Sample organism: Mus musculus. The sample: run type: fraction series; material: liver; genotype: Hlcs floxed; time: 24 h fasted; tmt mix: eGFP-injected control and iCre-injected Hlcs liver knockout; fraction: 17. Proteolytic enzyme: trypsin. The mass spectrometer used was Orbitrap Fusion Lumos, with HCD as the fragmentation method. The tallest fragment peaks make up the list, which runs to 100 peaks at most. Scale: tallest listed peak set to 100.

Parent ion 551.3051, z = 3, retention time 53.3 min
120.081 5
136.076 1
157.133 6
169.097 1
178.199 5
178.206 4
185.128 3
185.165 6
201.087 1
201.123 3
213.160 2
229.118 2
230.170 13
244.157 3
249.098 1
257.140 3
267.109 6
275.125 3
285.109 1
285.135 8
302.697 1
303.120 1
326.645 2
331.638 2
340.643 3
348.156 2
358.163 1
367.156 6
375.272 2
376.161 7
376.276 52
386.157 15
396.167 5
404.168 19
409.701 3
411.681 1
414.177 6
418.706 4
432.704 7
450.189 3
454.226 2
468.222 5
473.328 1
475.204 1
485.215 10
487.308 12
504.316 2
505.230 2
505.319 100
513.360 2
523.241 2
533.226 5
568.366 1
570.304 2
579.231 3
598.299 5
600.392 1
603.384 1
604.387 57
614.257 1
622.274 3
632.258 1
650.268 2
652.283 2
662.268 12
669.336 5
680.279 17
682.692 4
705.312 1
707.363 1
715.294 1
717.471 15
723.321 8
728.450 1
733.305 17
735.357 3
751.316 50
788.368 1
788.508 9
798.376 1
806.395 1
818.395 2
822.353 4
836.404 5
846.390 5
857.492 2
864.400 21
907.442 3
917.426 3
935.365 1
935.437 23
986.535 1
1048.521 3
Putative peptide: EHHFEAIALVEK[+229.1629]
Confidence: 99%
Competing matches: none in contention
Modifications: a TMT 6/10/11-plex tag on K12
Elemental formula: C73[13C]4H119N18[15N]O21
Calculated monoisotopic mass: 1650.8932 Da
Precursor mass error: +0.1 ppm
Matched intensity: 86%
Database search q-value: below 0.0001
Fragment annotation:
* 376.276 = y1
* 505.319 = y2
* 604.387 = y3
* 302.697 = y3++
* 717.471 = y4
* 788.508 = y5
* 267.109 = b2
* 404.168 = b3
* 680.279 = b5
* 340.643 = b5++
* 751.316 = b6
* 376.161 = b6++
* 864.400 = b7
* 432.704 = b7++
* 935.437 = b8
* 468.222 = b8++
* 1048.521 = b9
* 487.308 = y2-H2O
* 244.157 = y2-H2O++
* 249.098 = b2-H2O
* 386.157 = b3-H2O
* 533.226 = b4-H2O
* 662.268 = b5-H2O
* 331.638 = b5-H2O++
* 733.305 = b6-H2O
* 367.156 = b6-H2O++
* 846.390 = b7-H2O
* 917.426 = b8-H2O
* 652.283 = a5
* 723.321 = a6
* 836.404 = a7
* 907.442 = a8
* 157.133 = int(AI-CO)
* 185.128 = int(AI)
* 185.165 = int(LV-CO)
* 201.087 = int(EA)
* 201.123 = int(VE-CO)
* 213.160 = int(LV)
* 229.118 = int(VE)
* 257.140 = int(HF-CO)
* 275.125 = int(HH)
* 285.135 = int(HF)
* 348.156 = int(FEA)
* 396.167 = int(HFE-H2O)
* 414.177 = int(HFE)
* 485.215 = int(HFEA)
* 120.081 = Imm-F
* 230.170 = whole tag